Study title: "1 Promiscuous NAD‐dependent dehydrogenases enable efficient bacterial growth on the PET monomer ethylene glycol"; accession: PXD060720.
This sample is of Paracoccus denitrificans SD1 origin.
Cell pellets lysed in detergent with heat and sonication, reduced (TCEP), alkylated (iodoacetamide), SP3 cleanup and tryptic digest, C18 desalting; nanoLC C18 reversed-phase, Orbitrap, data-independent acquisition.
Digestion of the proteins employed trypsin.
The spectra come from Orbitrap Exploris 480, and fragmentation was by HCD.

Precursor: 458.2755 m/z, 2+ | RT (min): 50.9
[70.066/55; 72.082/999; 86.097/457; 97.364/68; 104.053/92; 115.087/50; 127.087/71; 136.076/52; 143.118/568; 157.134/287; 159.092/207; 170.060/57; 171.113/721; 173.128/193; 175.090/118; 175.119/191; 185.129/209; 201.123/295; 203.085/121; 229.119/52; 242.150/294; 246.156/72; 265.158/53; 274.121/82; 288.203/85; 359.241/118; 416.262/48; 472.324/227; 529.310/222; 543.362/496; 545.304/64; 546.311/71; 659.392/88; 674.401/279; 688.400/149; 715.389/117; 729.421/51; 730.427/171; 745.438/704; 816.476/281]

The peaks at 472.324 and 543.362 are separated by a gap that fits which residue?
The difference is 71.038, which corresponds to alanine (A), residue mass 71.037.

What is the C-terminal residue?
R = arginine.

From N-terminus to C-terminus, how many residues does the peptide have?
9 residues.

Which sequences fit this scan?
VAAMALIAR
Confidence: probable, 95%
Other candidates: n/a

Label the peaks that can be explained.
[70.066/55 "?"; 72.082/999 "Imm-V"; 86.097/457 "Imm-L/I"; 97.364/68 "?"; 104.053/92 "Imm-M"; 115.087/50 "?"; 127.087/71 "?"; 136.076/52 "?"; 143.118/568 "a2"; 157.134/287 "int(AL-CO)"; 159.092/207 "?"; 170.060/57 "?"; 171.113/721 "b2"; 173.128/193 "?"; 175.090/118 "int(AM-CO)"; 175.119/191 "y1"; 185.129/209 "int(AL)"; 201.123/295 "?"; 203.085/121 "int(AM)"; 229.119/52 "?"; 242.150/294 "b3"; 246.156/72 "y2"; 265.158/53 "?"; 274.121/82 "int(AAM)"; 288.203/85 "?"; 359.241/118 "y3"; 416.262/48 "?"; 472.324/227 "y4"; 529.310/222 "?"; 543.362/496 "y5"; 545.304/64 "?"; 546.311/71 "?"; 659.392/88 "?"; 674.401/279 "y6"; 688.400/149 "?"; 715.389/117 "?"; 729.421/51 "?"; 730.427/171 "?"; 745.438/704 "y7"; 816.476/281 "y8"]

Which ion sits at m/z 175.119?
What appears at m/z 175.119 is y1, namely the last residue (R), charge 1+.